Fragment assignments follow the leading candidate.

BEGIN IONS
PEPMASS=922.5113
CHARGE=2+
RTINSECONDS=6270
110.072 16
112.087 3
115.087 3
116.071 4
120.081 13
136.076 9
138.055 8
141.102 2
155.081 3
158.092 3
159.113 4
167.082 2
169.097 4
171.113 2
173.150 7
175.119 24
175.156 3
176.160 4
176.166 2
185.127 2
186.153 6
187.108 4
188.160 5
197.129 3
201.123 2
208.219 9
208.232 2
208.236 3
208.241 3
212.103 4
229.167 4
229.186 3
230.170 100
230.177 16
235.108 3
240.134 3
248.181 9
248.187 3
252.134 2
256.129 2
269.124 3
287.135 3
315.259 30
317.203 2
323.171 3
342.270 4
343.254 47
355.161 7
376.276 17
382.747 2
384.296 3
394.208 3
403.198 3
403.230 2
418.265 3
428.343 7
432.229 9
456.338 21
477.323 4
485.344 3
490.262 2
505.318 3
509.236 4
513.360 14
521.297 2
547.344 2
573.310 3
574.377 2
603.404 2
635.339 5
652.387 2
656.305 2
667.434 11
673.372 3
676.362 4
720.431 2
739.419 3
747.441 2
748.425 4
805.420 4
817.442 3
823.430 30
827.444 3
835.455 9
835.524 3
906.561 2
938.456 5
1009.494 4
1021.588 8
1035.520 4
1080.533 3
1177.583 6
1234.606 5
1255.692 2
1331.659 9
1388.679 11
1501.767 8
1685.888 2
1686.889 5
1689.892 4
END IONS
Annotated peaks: imm. R-17 112.087, imm. F 120.081, internal-PA-28 141.102, internal-GP 155.081, y1-17 158.092, internal-SV-28 159.113, internal-PA 169.097, internal-LG 171.113, y1 175.119, internal-SV 187.108, internal-GPG 212.103, tag ion 230.170, internal-FS 235.108, internal-PAA 240.134, internal-PGP 252.134, y2-17 287.135, a1 315.259, internal-PGPA 323.171, b1 343.254, internal-PAAD 355.161, internal-PGPAA 394.208, y3 403.230, a2 428.343, b2 456.338, y4 490.262, internal-PGPAAD 509.236, b3 513.360, b5 667.434, y6 676.362, y7-18 805.420, y7 823.430, b7 835.524, b8 906.561, y8 938.456, y9 1009.494, b9 1021.588, y10 1080.533, y11 1177.583, y12 1234.606, b11 1255.692, y13 1331.659, y14 1388.679, y15 1501.767
Possible identities:
#1 [TMT6plex]-LLGPGPAADFSVSVER (0.99)
PTMs: a TMT 6/10/11-plex tag on the N-terminus
Theoretical neutral mass: 1843.0043 Da
Mass error: +2.1 ppm
Share of listed intensity explained: 63%
Cleavages seen: 14 of 15
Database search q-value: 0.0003
From protein: Alpha-N-acetylglucosaminidase (NAGLU, P54802)
Protein's organism: Homo sapiens
Neutral mass: 1843.008 Da
Residues the ladder does not order: V14-E15

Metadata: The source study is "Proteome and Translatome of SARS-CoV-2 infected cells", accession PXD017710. The sample material stems from Homo sapiens. Conditions of this sample: run type: fraction series; material: cells; fraction: 5. For digestion, trypsin was used. MS instrument: Q Exactive HF | fragmentation: HCD.